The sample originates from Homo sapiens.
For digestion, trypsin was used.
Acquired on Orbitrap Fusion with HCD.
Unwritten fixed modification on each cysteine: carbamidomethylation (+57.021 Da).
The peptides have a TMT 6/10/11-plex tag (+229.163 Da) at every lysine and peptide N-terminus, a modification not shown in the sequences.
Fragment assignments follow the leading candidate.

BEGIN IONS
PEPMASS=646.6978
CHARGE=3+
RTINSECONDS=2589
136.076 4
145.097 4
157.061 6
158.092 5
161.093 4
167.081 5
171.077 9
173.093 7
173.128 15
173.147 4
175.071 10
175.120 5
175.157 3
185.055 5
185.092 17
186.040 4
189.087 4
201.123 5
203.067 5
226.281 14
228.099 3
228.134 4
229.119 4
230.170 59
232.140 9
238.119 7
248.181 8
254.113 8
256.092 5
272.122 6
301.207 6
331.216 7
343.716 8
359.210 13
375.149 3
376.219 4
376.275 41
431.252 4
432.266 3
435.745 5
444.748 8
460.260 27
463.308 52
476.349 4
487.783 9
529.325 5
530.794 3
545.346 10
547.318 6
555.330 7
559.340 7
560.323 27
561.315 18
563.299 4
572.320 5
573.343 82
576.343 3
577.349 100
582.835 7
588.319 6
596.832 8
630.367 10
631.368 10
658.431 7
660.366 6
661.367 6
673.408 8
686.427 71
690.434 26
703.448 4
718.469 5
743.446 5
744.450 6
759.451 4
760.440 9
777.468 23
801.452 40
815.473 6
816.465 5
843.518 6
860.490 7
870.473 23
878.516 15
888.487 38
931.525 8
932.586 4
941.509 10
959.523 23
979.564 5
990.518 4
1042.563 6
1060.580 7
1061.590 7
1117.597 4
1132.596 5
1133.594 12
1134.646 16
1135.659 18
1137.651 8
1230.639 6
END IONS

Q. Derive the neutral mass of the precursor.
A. 1937.072 Da, from (m/z − 1.00728) × 3.

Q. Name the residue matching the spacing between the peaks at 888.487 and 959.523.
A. The peaks are 71.036 apart, matching alanine (A) with residue mass 71.037.

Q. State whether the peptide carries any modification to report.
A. Yes, the peptide has deamidation on N5.

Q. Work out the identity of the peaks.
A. 376.275 y1 | 463.308 y2 | 577.349 y3 | 690.434 y4 | 777.468 y5 | 878.516 y6 | 979.564 y7 | 359.210 b1 | 460.260 b2 | 573.343 b3 | 686.427 b4 | 801.452 b5 | 888.487 b6 | 959.523 b7 | 1060.580 b8 | 559.340 y3-H2O | 560.323 y3-NH3 | 673.408 y4-NH3 | 759.451 y5-H2O | 760.440 y5-NH3 | 431.252 y6-NH3++ | 555.330 b3-H2O | 870.473 b6-H2O | 941.509 b7-H2O | 1042.563 b8-H2O | 1230.639 b10-H2O | 331.216 a1 | 432.266 a2 | 545.346 a3 | 658.431 a4 | 860.490 a6 | 931.525 a7 | 145.097 int(AT-CO) | 161.093 int(TS-CO) | 171.077 int(TS-H2O) | 173.093 int(AT) | 173.128 int(SL-CO) | 175.071 int(N(deam)S-CO) | 185.055 int(N(deam)S-H2O) | 189.087 int(TS) | 201.123 int(SL) | 203.067 int(N(deam)S) | 228.134 int(LN) | 229.119 int(LN(deam)) | 375.149 int(N(deam)SAT) | 230.170 tag ion | 1061.590 b8 13C

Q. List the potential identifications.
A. ETLLN(deam)SATTSLNSK [very high]

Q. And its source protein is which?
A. T-complex protein 1 subunit delta (CCT4, P50991), residues 161 to 174.